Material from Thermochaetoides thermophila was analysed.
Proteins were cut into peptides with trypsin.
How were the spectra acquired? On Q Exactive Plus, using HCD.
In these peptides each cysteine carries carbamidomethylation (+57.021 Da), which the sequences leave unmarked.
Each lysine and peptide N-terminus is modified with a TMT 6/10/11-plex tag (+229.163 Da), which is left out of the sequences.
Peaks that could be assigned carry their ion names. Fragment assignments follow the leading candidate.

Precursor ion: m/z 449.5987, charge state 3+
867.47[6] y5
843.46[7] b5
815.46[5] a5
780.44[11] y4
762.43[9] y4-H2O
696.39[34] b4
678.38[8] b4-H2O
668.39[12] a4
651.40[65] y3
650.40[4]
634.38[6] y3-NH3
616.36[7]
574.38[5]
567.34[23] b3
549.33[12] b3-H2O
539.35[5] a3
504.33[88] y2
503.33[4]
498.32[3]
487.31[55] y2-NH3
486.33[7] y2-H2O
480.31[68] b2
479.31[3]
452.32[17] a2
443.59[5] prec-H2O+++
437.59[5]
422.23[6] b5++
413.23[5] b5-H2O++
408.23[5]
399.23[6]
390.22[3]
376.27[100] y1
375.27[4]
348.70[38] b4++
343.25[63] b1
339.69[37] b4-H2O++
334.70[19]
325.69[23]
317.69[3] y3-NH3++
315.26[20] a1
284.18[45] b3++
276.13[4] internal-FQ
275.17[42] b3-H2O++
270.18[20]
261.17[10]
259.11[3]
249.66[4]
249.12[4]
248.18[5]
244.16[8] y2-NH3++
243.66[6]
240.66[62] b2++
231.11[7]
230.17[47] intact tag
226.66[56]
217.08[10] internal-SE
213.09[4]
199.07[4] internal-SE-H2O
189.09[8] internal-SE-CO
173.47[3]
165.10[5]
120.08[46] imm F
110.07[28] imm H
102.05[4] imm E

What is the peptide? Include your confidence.
LHSEFQK
Probability correct: 99%

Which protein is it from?
Vacuolar protein sorting-associated protein 17 (CTHT_0037840, G0S876, Chaetomium thermophilum), residues 203 to 209.